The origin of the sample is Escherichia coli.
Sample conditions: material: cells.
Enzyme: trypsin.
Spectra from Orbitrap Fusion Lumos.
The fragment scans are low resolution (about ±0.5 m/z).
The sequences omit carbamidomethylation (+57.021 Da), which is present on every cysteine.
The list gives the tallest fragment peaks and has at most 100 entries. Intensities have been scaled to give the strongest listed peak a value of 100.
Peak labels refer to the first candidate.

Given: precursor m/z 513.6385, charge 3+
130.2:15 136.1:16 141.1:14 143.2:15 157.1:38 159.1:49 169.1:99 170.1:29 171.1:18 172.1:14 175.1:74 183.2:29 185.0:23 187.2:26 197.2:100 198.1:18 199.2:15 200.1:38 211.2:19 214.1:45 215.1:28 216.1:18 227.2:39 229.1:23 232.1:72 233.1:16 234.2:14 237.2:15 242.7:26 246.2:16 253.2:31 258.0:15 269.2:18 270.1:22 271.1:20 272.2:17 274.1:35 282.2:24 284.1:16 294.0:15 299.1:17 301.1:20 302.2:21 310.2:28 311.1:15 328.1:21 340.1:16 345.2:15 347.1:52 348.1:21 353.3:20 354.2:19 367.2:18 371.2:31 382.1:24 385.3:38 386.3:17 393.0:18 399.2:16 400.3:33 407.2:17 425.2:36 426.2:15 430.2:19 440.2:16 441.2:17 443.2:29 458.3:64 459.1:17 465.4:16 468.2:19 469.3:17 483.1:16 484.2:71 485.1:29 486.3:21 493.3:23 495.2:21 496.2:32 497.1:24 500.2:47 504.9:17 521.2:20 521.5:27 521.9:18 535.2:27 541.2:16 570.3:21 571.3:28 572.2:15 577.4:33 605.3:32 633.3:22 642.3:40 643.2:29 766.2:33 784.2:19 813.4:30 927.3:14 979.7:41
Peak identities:
157.1 → y1-H2O
175.1 → y1
270.1 → b2
274.1 → y2
371.2 → y3
440.2 → y4-H2O or b8-H2O++
441.2 → y4-NH3
458.3 → y4
459.1 → y4 iso1
495.2 → b4-H2O
496.2 → b4-NH3
541.2 → b10++
570.3 → b5
571.3 → y5
633.3 → b12++
642.3 → y6
Hits: {"LRNEGITLALSPVR": 0.99}
Molecular formula: C67H119N21O20
Calculated mass: 1537.8940 Da
Precursor mass error: -0.2 ppm
Matched intensity: 18%
Backbone bonds with an ion: 8 of 13
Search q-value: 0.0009
Protein: Aminodeoxychorismate lyase (pabC, P28305)
Location: 116-129